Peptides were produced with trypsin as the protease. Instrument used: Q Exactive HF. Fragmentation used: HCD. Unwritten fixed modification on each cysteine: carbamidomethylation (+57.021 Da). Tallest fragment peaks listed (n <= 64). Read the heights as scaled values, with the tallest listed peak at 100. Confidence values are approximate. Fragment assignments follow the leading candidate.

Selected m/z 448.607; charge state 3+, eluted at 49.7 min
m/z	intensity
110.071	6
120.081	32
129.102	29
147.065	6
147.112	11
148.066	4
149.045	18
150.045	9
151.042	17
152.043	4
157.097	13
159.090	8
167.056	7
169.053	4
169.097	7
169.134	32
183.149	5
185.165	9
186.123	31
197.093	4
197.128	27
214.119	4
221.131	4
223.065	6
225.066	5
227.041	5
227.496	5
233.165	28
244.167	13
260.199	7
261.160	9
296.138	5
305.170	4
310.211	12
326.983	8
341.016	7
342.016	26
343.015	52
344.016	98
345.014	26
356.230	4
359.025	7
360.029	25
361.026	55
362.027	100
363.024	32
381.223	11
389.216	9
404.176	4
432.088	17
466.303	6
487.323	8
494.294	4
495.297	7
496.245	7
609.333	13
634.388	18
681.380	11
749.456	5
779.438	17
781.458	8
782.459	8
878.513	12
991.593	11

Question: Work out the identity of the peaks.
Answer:
m/z 129.102: a2
m/z 779.438: y7
m/z 244.167: y2
m/z 157.097: b2
m/z 609.333: y5
m/z 878.513: y8
m/z 381.223: y3
m/z 991.593: y9
m/z 147.112: y1
m/z 496.245: y4
m/z 466.303: b5
m/z 110.071: H immonium
m/z 305.170: y5^2

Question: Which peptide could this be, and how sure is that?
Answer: GVPVLVGLLDHPK
Confidence: almost certain, 99%
Lower-ranked matches: nothing close

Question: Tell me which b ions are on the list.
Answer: b2 and b5.

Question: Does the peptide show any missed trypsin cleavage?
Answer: It has none.